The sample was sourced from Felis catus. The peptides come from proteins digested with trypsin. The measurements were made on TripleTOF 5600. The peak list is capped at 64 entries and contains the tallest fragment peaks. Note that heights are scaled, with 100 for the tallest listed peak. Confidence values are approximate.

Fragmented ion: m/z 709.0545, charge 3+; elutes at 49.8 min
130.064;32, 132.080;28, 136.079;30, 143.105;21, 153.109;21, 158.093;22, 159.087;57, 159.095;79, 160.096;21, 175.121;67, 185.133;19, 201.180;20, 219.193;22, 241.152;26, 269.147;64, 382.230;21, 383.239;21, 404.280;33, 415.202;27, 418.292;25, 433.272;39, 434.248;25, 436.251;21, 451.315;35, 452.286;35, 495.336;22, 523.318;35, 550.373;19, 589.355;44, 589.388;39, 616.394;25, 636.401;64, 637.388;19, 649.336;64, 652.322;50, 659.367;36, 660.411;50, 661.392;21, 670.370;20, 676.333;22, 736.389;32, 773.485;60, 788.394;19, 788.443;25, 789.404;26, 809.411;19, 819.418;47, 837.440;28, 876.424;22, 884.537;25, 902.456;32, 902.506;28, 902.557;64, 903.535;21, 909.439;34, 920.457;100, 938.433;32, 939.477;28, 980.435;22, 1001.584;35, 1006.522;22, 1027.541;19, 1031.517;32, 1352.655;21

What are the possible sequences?
[+304.2054]-QTDSTTWVELATTVIR (confidence 0.99)

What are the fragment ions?
158.093 y1-NH3, 175.121 y1, 433.272 b1, 589.355 y5, 649.336 b3, 660.411 y6, 736.389 b4, 773.485 y7, 819.418 b5-H2O, 837.440 b5, 884.537 y8-H2O, 920.457 b6-H2O, 1001.584 y9, 1352.655 b9

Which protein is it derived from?
Titin (TTN, A0ABI8A553), residues 23343 to 23358.